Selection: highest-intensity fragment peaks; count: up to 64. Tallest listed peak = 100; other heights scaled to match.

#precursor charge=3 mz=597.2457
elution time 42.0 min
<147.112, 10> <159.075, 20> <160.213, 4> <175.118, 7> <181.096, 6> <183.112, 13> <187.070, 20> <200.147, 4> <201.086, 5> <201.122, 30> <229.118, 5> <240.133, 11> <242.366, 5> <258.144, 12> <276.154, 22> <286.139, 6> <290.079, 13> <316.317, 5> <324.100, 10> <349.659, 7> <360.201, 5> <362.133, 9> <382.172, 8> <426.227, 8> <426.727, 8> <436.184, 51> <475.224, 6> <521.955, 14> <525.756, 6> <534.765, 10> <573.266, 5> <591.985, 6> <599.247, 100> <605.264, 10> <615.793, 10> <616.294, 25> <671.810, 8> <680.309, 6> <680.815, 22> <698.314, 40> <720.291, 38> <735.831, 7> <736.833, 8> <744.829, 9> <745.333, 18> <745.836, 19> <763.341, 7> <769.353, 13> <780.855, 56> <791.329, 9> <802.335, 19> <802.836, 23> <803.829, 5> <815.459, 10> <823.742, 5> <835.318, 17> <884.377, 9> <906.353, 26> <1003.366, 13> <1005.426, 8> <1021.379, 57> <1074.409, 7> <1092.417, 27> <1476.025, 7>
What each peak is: {"147.112": "y1", "276.154": "y2", "436.184": "y3", "599.247": "y4", "698.314": "y5", "349.659": "y5(2+)", "769.353": "y6", "884.377": "y7", "802.335": "y13(2+)", "187.070": "b2", "791.329": "b7", "906.353": "b8", "1021.379": "b9", "1092.417": "b10", "258.144": "y2-H2O", "680.309": "y5-H2O", "1003.366": "b9-H2O", "1074.409": "b10-H2O", "159.075": "a2", "286.139": "internal DAV", "290.079": "internal C[Carbamidomethyl]E", "324.100": "internal YC[Carbamidomethyl]", "802.836": "y13(2+) iso1"}
Ranked matches:
1) GEDARDFDDAVYC[Carbamidomethyl]EK (very high)
Molecular formula: C74H108N20O30S | Calculated monoisotopic mass: 1788.7261 Da | Matched intensity: 53% | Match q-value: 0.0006 | Observed mass: 1788.715 Da | Specificity: one end was not made by the enzyme | Order not fixed by the main ion series: G1-E2, D3-F7

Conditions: Proteins were subjected to digestion with trypsin. The instrument was Orbitrap Fusion Lumos, and the fragmentation method was HCD.